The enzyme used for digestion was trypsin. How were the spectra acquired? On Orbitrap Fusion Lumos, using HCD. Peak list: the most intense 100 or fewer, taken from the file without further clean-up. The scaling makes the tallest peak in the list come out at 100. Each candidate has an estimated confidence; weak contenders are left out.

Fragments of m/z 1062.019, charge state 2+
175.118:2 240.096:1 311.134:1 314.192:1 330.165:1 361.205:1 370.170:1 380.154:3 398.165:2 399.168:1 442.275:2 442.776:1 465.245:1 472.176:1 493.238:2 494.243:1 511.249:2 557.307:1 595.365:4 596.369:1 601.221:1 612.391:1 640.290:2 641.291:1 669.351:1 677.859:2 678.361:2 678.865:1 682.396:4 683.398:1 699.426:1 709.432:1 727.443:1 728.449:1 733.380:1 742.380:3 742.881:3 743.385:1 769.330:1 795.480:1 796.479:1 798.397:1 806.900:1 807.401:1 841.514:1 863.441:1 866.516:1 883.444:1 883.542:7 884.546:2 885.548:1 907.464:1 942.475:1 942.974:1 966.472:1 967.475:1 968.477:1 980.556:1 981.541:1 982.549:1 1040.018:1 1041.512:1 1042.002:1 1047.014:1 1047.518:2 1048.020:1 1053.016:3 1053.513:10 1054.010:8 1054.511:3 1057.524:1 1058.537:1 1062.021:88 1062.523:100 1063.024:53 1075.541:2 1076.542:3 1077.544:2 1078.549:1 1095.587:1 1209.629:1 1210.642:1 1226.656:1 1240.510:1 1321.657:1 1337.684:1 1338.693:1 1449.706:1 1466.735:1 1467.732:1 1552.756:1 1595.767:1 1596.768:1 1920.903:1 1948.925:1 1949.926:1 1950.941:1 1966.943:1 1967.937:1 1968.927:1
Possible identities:
1. [-17.0265]-QQASLEEQNNDALSPAIRR [0.99]
Intensity explained: 92%
Cleavages seen: 11 of 18
Order not shown by the fragments: Q1-Q2, N9-D11, A12-L13, P15-R18
Annotated peaks: 175.12: y1, 240.10: b2, 311.13: b3, 314.19: y2-NH3, 330.17: int. SLE, 370.17: a4, 380.15: b4-H2O, 398.17: b4, 399.17: b4 M+1, 472.18: int. QNND, 493.24: b5-H2O, 494.24: b5-H2O M+1, 511.25: b5, 595.37: y5-NH3, 596.37: y5-NH3 M+1, 612.39: y5, 640.29: b6, 641.29: b6 M+1, 669.35: y12-NH3²⁺, 677.86: y12²⁺, 678.36: y12²⁺ M+1, 678.87: y12²⁺ M+2, 682.40: y6-NH3, 683.40: y6-NH3 M+1, 699.43: y6, 733.38: y13-H2O²⁺, 742.38: y13²⁺, 742.88: y13²⁺ M+1, 743.39: y13²⁺ M+2, 769.33: b7, 795.48: y7-NH3, 796.48: y7-NH3 M+1, 806.90: y14²⁺, 807.40: y14²⁺ M+1, 863.44: y15²⁺, 866.52: y8-NH3, 883.54: y8, 884.55: y8 M+1, 885.55: y8 M+2, 942.48: y17²⁺, 942.97: y17²⁺ M+1, 980.56: y9-H2O, 981.54: y9-NH3, 982.55: y9-NH3 M+1, 1053.02: precursor-H2O²⁺, 1053.51: precursor-NH3²⁺, 1054.01: precursor-NH3²⁺ M+1, 1054.51: precursor-NH3²⁺ M+2, 1062.02: precursor²⁺, 1062.52: precursor²⁺ M+1, 1063.02: precursor²⁺ M+2, 1095.59: y10-NH3, 1209.63: y11-NH3, 1210.64: y11-NH3 M+1, 1226.66: y11, 1240.51: b11, 1337.68: y12-NH3, 1338.69: y12-NH3 M+1, 1466.74: y13-NH3, 1467.73: y13-NH3 M+1, 1595.77: y14-NH3, 1596.77: y14-NH3 M+1, 1948.93: b18, 1949.93: b18 M+1, 1950.94: b18 M+2